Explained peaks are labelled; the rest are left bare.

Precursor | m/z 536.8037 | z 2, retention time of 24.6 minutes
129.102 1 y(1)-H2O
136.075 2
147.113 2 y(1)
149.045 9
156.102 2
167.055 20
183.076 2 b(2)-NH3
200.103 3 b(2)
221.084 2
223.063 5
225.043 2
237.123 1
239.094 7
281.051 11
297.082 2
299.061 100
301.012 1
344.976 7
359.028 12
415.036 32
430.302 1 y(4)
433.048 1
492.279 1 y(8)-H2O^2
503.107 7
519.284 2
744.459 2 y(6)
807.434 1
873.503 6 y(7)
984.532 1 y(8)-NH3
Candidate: AQENK[+72.0211]GILK
Match confidence: about even
Other contenders: n/a
Precursor neutral mass: 1071.593 Da

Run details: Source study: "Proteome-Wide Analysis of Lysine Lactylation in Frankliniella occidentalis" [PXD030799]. Species of origin: Frankliniella sp. BIOUG14947-G11. Sample details: material: whole insect; extract: anti-lactyllysine immunoaffinity enrichment. The proteins were cleaved with trypsin. These are HCD spectra acquired on Q Exactive HF.